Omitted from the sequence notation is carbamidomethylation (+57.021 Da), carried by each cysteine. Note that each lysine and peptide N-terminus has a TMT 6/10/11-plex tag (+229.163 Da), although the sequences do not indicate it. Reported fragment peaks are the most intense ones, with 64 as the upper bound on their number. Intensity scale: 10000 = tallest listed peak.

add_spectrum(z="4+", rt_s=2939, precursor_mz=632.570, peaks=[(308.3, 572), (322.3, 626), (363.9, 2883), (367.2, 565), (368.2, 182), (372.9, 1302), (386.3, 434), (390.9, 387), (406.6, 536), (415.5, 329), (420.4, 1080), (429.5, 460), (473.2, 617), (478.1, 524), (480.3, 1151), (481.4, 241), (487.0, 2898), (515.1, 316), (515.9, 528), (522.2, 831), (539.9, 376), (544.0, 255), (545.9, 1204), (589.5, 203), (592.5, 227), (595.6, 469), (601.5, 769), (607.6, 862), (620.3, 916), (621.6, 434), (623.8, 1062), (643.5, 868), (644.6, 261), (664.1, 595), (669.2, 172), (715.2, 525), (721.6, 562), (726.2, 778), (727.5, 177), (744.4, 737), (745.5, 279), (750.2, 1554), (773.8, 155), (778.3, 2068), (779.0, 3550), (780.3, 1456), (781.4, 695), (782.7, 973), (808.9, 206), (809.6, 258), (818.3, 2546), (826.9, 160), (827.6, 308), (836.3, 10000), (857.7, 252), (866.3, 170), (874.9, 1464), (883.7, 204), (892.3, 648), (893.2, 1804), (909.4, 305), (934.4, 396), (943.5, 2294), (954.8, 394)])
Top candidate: unidentified
Precursor neutral mass: 2526.251 Da

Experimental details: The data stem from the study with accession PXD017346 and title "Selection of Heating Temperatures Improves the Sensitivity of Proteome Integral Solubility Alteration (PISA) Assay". Species of origin: Homo sapiens. Proteins were digested with trypsin. MS2 spectra: CID, acquired on Orbitrap Fusion. Fragment tolerance: 0.5 m/z.